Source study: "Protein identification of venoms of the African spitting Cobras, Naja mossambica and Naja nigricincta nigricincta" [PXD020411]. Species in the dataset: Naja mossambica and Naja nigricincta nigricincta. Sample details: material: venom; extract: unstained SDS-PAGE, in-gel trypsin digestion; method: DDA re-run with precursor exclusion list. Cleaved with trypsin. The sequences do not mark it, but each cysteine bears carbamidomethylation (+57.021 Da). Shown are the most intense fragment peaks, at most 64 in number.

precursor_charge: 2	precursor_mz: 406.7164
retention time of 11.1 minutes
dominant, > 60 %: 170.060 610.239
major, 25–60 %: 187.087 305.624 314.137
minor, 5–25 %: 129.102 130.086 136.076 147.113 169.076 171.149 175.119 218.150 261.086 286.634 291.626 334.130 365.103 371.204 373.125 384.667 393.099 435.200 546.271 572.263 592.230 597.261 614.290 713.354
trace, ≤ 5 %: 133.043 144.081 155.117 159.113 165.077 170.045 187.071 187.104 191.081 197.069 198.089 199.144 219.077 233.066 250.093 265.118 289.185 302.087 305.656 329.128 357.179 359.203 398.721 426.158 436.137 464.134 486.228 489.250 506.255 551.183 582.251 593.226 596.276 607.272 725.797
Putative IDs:
1. VVQDHSK, 0.85
Modified residues: none
Precursor error: -0.7 ppm
Explained intensity: 18%
Cleavages seen: 5 of 6
From protein: Snake venom metalloproteinase-disintegrin-like mocarhagin (Q10749)
Termini: one end was not made by the enzyme
Peaks accounted for: 129.102 y1-H2O | 130.086 y1-NH3 | 147.113 y1 | 171.149 a2 | 199.144 b2 | 357.179 y6 2+ | 371.204 y3 | 486.228 y4 | 596.276 y5-H2O | 597.261 y5-NH3 | 614.290 y5 | 713.354 y6